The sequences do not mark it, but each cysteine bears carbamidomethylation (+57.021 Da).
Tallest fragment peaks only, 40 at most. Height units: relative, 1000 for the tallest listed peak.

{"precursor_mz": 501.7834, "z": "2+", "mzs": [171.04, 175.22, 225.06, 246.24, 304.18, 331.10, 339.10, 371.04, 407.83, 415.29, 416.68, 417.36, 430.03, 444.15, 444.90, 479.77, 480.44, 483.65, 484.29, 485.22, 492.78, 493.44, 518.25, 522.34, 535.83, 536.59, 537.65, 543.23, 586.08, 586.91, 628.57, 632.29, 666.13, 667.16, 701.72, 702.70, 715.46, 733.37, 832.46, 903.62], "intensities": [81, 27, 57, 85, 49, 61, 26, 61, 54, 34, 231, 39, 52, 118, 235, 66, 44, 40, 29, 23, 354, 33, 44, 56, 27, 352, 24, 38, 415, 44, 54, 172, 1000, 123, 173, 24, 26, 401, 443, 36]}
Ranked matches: {"VAVTNTLER": "99%"}
Modifications: none | Formula: C42H75N13O15 | Theoretical neutral mass: 1001.5506 Da | Mass error: +1.7 ppm | Explained intensity: 36% | Bonds covered: 6 of 8 | Order not fixed by the main ion series: V1-A2, T6-L7
Annotation: {"y1 +R": 175.22, "y2 +E": 304.18, "y4 +TL": 518.25, "y5 +N": 632.29, "y6 +T": 733.37, "y7 +V": 832.46, "y7 2+": 416.68, "b2 +VA": 171.04, "b4 +VT": 371.04, "b5 +N": 485.22, "y6-H2O": 715.46, "precursor-H2O 2+": 492.78}

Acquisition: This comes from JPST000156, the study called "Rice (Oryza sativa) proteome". The sample analysed here came from Oryza sativa. Recorded for this sample: material: undifferentiated cultured cells; extract: tryptic digest; fraction: IEF fraction 4. The protein sample was treated with trypsin for digestion. Recorded on LTQ Orbitrap. Expect fragment mass errors of up to 0.5 m/z.